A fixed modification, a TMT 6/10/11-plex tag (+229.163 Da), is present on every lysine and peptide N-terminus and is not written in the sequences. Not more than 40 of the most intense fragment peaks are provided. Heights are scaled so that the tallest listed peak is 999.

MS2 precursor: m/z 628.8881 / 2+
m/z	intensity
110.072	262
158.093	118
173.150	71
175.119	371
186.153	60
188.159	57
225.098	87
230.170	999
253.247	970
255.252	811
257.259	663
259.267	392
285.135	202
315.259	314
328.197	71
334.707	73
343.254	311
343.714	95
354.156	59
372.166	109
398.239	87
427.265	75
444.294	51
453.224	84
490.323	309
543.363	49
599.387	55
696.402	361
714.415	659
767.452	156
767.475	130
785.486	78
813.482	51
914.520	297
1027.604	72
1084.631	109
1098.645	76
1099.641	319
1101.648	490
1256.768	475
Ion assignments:
imm H	110.072
y1-NH3	158.093
y1	175.119
tag ion	230.170
a1	315.259
y3-NH3	328.197
b1	343.254
internal FHS-H2O	354.156
internal FHS	372.166
b5-H2O++	398.239
y4-NH3	427.265
y4	444.294
b2	490.323
y5	543.363
a3	599.387
b4-H2O	696.402
b4	714.415
y7	767.452
a5	785.486
b5	813.482
y8	914.520
p	1256.768
Possible peptides:
- IFHSVVGLR (confidence 0.99)
Elemental formula: C56[13C]4H98N15[15N]O13 | Calculated monoisotopic mass: 1255.7604 Da | Mass error: +1.0 ppm | Measured neutral mass: 1255.762 Da | Residues whose order the peaks leave open: H3-S4, V6-L8

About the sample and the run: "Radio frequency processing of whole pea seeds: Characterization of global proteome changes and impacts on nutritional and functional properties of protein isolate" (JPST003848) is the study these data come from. The biological source of the sample is Lathyrus oleraceus subsp. oleraceus. Yellow pea seeds were treated with radio frequency processing and the protein isolate was analysed by TMT-labelled global proteomics. Runs are fractions of two TMT plexes; the mixed conditions are labelled within each run. Recorded for this sample: material: seed protein isolate. For digestion, trypsin was used. Measured on Q Exactive.